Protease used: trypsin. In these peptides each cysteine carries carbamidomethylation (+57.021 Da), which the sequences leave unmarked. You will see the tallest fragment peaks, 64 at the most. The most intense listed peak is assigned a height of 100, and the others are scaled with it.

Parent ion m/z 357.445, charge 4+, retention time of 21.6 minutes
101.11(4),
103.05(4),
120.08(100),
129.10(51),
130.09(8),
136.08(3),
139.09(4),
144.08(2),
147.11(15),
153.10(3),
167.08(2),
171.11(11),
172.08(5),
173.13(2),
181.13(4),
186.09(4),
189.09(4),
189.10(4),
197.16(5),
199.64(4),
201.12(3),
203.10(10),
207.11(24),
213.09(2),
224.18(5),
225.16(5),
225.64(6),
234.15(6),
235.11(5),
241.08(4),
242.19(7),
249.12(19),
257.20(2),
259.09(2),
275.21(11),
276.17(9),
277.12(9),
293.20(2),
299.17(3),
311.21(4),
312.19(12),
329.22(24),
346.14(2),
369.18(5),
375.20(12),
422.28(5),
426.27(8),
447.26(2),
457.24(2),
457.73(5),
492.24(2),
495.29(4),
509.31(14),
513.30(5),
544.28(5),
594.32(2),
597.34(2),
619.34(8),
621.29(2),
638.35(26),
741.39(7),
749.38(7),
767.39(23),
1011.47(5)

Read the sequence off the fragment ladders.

Precursor at m/z 357.445 and 4+, hence neutral mass 1425.751 Da.

In the y series, reading runs from the C-terminus and begins at water plus a proton (19.018):
y1 147.11: +128.09 = K
y2 275.21: +128.10 = K
y3 422.28: +147.07 = F
y4 509.31: +87.03 = S
y5 638.35: +129.04 = E
y6 767.39: +129.04 = E
Beyond the last y ion, up to the whole peptide (MH+): 659.37 = a gap of unknown composition

With a proton (1.007) as the starting point, the b ladder from the N-terminus reads:
b2 242.19: +241.18 = a gap (could be K + L/I, in either order)
b3 329.22: +87.03 = S
b4 426.27: +97.05 = P
b5 513.30: +87.03 = S

b 513.30 plus y 767.39 differs from the neutral mass plus two protons by 147.08 = F

That gives (241.18 Da)SPSFEESFKK; these steps do not settle the rest.

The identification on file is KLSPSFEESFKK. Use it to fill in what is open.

- KL: calculated 241.179, observed 241.18
Calculated mass 1425.750 Da; observed 1425.751 Da.

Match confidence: secure
Fragment assignments:
  101.11 a1
  120.08 imm F
  129.10 y1-H2O
  130.09 y1-NH3
  147.11 y1
  173.13 LS-CO internal
  201.12 LS internal
  207.11 SF-CO internal
  224.18 b2-H2O
  225.16 b2-NH3
  235.11 SF internal
  241.08 EE-H2O internal
  242.19 b2
  249.12 FE-CO internal
  257.20 y2-H2O
  259.09 EE internal
  275.21 y2
  276.17 FK internal
  277.12 FE internal
  311.21 b3-H2O
  312.19 b3-NH3
  329.22 b3
  375.20 y6-H2O++
  422.28 y3
  426.27 b4
  457.73 y7++
  492.24 y8-H2O++
  495.29 b5-H2O
  509.31 y4
  513.30 b5
  638.35 y5
  749.38 y6-H2O
  767.39 y6